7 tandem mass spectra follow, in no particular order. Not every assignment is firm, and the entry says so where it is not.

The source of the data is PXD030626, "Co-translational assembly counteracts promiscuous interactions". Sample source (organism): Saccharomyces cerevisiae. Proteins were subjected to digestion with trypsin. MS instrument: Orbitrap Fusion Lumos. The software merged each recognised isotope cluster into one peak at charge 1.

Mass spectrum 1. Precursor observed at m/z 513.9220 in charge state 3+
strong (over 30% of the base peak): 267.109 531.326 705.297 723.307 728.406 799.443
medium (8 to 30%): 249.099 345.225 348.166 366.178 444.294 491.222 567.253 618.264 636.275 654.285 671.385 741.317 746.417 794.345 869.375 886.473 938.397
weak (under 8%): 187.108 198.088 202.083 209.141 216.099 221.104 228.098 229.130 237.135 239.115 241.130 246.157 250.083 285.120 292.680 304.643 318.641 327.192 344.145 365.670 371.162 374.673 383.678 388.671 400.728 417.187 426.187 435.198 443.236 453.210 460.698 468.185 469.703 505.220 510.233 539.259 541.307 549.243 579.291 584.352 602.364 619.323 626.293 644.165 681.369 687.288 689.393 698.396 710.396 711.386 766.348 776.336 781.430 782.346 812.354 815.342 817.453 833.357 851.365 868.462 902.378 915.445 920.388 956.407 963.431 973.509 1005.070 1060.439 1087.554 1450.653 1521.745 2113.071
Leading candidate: EHVSGGSSAGS[Dehydrated]ASVVAR [likely]
Peak identities: int. VS 187.108, int. AGS[Dehydrated] 198.088, int. SGG 202.083, int. HV-CO 209.141, int. SAG 216.099, int. S[Dehydrated]AS 228.098, y2-NH3 229.130, int. HV 237.135, a2 239.115, y2 246.157, b2-H2O 249.099, b2 267.109, int. SAGS[Dehydrated] 285.120, y6-H2O^2 292.680, b7-H2O^2 318.641, y7-H2O^2 327.192, y3 345.225, b3-H2O 348.166, b3 366.178, b8^2 371.162, b10-H2O^2 426.187, y4 444.294, b4 453.210, b11-H2O^2 460.698, b11^2 469.703, b12^2 505.220, b5 510.233, y5 531.326, a6 539.259, b6-H2O 549.243, b6 567.253, y6-H2O 584.352, y6 602.364, a7 626.293, b7-H2O 636.275, b7 654.285, y7 671.385, y8-H2O 710.396, y8-NH3 711.386, b8-H2O 723.307, y8 728.406, b8 741.317, y9-H2O 781.430, b9-H2O 794.345, y9 799.443, b9 812.354, b10-H2O 851.365, y10-H2O 868.462, b10 869.375, y10 886.473, b11-H2O 920.388, b11 938.397, y11 973.509, y13 1087.554

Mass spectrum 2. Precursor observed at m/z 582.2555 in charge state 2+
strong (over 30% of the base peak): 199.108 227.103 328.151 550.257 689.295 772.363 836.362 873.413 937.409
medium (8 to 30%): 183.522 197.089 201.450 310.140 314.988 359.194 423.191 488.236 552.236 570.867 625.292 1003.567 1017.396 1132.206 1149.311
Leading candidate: [Delta:H(2)C(2)]-AETFHEM[Oxidation]EK [probable]
Modified residues: an acetaldehyde adduct on the N-terminus and oxidation on M7; Order not fixed by the main ion series: A1-E2, M7-E8
Peak identities: a2 199.108, b2 227.103, b3-H2O 310.140, b3 328.151, y3-CH4SO 359.194, y3 423.191, y4-CH4SO 488.236, precursor-CH4SO^2 550.257, y4 552.236, y5-CH4SO 625.292, y5 689.295, y6-CH4SO 772.363, y6 836.362, y7-CH4SO 873.413, y7 937.409, b8 1017.396

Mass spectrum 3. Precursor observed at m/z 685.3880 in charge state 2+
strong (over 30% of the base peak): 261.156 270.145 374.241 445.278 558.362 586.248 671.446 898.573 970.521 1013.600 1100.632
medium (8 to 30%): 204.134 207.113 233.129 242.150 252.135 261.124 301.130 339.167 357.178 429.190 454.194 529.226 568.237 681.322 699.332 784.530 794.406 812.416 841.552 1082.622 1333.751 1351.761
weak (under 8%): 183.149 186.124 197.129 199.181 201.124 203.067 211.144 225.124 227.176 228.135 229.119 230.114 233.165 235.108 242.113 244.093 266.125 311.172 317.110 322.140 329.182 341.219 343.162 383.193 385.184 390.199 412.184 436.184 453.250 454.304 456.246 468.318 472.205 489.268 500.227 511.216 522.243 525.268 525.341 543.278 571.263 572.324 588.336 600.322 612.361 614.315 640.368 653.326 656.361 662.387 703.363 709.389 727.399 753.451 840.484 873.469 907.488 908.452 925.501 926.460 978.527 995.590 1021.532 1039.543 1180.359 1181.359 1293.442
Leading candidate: [Formyl]-QLSDGGLLIAIGGK [probable]
Modified residues: formylation on the N-terminus; Order not fixed by the main ion series: Q1-L2, G13-K14
Peak identities: y2-H2O 186.124, int. LL-CO 199.181, int. LS 201.124, int. SD 203.067, y2 204.134, int. LL 227.176, int. GGL 228.135, a2 242.150, b2-H2O 252.135, y3 261.156, b2 270.145, int. SDGG 317.110, a3 329.182, b3-H2O 339.167, int. GGLL 341.219, int. DGGL 343.162, b3 357.178, y4 374.241, y5 445.278, b4-H2O 454.194, b4 472.205, b5-H2O 511.216, b5 529.226, y6 558.362, b6-H2O 568.237, b6 586.248, y7 671.446, b7-H2O 681.322, b7 699.332, y8 784.530, b8-H2O 794.406, b8 812.416, y9 841.552, y10 898.573, b9-H2O 907.488, b9 925.501, b10-H2O 978.527, y11-H2O 995.590, y11 1013.600, y12-H2O 1082.622, y12 1100.632

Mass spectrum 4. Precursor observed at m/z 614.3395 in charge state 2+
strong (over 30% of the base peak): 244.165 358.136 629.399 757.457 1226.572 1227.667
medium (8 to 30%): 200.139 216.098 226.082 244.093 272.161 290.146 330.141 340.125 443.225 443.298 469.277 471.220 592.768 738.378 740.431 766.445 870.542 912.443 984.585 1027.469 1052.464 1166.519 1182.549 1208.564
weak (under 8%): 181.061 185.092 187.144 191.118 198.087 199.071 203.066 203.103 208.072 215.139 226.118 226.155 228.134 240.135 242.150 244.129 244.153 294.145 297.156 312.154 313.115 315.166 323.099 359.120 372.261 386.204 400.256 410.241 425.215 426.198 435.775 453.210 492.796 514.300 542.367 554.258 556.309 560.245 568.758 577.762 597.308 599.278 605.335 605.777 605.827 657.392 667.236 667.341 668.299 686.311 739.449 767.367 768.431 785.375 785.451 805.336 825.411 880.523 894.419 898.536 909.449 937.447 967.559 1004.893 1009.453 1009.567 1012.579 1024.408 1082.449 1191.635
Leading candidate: [Formyl]-SQNIQSVAKPK [probable]
Modified residues: formylation on the N-terminus; Order not fixed by the main ion series: S1-Q2, P10-K11
Peak identities: a2 216.098, b2-H2O 226.082, y2-H2O 226.155, b2 244.093, y2 244.165, int. QSV-H2O 297.156, int. QSV 315.166, a3 330.141, b3-H2O 340.125, b3 358.136, y3 372.261, int. QSVA 386.204, y8^2 435.775, a4 443.225, y4 443.298, b4-H2O 453.210, b4 471.220, y9^2 492.796, y5 542.367, b5 599.278, precursor-H2O^2 605.335, precursor-NH3^2 605.827, y6 629.399, b6-H2O 668.299, b6 686.311, y7-H2O 739.449, y7-NH3 740.431, y7 757.457, b7-H2O 767.367, b7 785.375, y8 870.542, y9-NH3 967.559, y9 984.585, precursor 1227.667

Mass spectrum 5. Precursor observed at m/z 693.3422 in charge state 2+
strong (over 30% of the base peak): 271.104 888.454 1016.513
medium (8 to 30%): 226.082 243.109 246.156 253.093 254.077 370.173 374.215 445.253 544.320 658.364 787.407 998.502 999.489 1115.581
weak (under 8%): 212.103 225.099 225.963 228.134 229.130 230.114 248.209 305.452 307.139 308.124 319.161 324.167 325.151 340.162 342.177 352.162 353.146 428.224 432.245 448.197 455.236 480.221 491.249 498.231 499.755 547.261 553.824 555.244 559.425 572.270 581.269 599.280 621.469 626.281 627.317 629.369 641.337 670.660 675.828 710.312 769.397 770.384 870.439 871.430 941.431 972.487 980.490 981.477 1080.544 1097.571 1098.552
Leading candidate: [Formyl]-NQVQTENVAQAR [likely]
Peak identities: int. QT-H2O 212.103, int. QV 228.134, y2-NH3 229.130, int. QT 230.114, a2 243.109, y2 246.156, b2-H2O 253.093, b2-NH3 254.077, b2 271.104, a3 342.177, b3-H2O 352.162, b3-NH3 353.146, b3 370.173, y3 374.215, y4-NH3 428.224, y4 445.253, b4-H2O 480.221, b4 498.231, y9-H2O^2 499.755, y5 544.320, b5-H2O 581.269, b5 599.280, y6-NH3 641.337, y6 658.364, b6-H2O 710.312, y7-H2O 769.397, y7-NH3 770.384, y7 787.407, y8-H2O 870.439, y8-NH3 871.430, y8 888.454, b8 941.431, y9-H2O 998.502, y9-NH3 999.489, y9 1016.513, y10-H2O 1097.571, y10-NH3 1098.552, y10 1115.581

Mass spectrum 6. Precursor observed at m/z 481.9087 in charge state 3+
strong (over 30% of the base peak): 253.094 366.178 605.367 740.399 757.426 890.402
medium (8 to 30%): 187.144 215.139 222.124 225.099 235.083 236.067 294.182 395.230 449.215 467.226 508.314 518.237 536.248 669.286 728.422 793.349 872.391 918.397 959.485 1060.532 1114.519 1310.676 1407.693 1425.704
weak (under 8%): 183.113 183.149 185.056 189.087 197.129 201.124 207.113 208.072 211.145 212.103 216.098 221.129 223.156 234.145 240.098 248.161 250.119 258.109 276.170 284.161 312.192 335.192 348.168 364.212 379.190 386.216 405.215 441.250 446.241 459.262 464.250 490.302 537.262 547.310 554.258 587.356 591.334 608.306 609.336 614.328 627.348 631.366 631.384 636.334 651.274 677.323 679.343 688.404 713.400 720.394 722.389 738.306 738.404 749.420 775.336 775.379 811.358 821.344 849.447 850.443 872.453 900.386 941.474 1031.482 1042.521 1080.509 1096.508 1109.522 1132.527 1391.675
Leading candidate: unidentified

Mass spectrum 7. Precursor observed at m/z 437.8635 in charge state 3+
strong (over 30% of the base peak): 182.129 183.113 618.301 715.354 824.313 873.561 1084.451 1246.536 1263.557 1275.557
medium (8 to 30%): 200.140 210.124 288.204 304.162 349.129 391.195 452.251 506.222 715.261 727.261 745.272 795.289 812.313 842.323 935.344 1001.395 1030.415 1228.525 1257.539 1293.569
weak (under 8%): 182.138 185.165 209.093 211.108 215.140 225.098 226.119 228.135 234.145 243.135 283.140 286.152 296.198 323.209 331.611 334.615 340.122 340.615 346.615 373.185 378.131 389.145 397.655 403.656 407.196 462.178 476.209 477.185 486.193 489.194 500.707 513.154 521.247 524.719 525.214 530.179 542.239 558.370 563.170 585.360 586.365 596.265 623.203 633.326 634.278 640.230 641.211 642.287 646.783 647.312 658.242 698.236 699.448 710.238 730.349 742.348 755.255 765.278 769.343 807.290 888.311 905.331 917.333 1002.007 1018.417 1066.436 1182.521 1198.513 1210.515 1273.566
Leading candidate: QVIEPSQDSER and an aluminium ion in place of three protons (+23.958 Da), position not fixed by the fragments [probable]
Peak identities: a2 200.140, b2-H2O 210.124, b2-NH3 211.108, b2 228.135, y2-H2O 286.152, y2 304.162, b3-H2O 323.209, y3-H2O 373.185, y3 391.195, b4-H2O 452.251, y8-H2O^2 477.185, y4-NH3 513.154, y4 530.179, y5-H2O 640.230, y5-NH3 641.211, y5 658.242, y6-H2O 727.261, y6 745.272, y7-H2O 824.313, y7 842.323, y9-H2O 1066.436, y9 1084.451